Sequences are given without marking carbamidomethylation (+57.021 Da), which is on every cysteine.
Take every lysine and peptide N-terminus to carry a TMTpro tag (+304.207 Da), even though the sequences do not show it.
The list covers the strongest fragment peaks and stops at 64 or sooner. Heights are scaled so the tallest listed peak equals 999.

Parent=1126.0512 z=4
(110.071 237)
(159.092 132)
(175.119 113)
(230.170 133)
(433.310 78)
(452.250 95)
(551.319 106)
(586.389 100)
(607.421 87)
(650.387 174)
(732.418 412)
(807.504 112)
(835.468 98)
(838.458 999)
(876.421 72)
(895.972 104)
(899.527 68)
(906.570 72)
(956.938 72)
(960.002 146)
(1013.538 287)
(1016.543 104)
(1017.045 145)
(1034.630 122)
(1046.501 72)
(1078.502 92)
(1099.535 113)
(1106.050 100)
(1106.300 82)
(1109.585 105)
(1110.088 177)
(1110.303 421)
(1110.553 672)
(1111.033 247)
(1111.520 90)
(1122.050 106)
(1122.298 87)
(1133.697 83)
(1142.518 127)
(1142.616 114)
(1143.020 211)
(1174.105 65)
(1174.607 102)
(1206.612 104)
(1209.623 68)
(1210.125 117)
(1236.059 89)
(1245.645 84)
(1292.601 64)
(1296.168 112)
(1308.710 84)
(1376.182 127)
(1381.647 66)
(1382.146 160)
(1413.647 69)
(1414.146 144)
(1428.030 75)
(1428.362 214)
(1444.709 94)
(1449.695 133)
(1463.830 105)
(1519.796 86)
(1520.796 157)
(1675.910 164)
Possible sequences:
#1 M[+15.9949]VVGGAQAGDSGTYHCTAAEWIQDPDGSWVQVAEKR	99%
Mods: oxidation on M1 | Chemical formula: C182[13C]14H300N50[15N]4O63S2 | Precursor error: +0.7 ppm | Species: Mus musculus | Neutral mass: 4500.176 Da | Order taken from the database: G4-A6, Q7-D10, S11-H15, C16-A18, P25-D26, G27-W29, A33-E34
Peaks accounted for: 110.071 immonium H, 159.092 immonium W, 175.119 y1, 452.250 b1, 551.319 b2, 586.389 b3-CH4SO, 607.421 y2, 650.387 b3, 732.418 y10(2+), 807.504 y4, 835.468 b6, 838.458 y12(2+), 876.421 b15(2+), 895.972 y13(2+), 899.527 b7-CH4SO, 906.570 y5, 960.002 y14(2+), 1016.543 y15(2+), 1017.045 y15(2+) isotope, 1034.630 y6, 1109.585 y16(2+), 1110.088 y16(2+) isotope, 1133.697 y7, 1142.518 b20(2+), 1142.616 b10-CH4SO, 1143.020 b20(2+) isotope, 1174.105 y17(2+), 1174.607 y17(2+) isotope, 1206.612 b10, 1209.623 y18(2+), 1210.125 y18(2+) isotope, 1413.647 b24(2+), 1414.146 b24(2+) isotope, 1463.830 y10, 1675.910 y12

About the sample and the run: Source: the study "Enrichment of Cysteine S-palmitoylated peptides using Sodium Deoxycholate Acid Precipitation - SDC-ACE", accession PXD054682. Organisms in this study: Acyrthosiphon pisum and Mus musculus. Conditions of this sample: material: tissue membrane protein fraction (pooled TMT mix of six tissues); tmt channels: kidney, heart, brain, liver, brown adipose tissue, white adipose tissue (2 replicates each), tissue mixture; extract: SDC-ACE enriched de-palmitoylated peptides; method: TMTpro labelling, high pH RP fractionation, Orbitrap Exploris 480, HCD; fraction: high pH fraction 04. Protein cleavage by trypsin. Fragmented by HCD.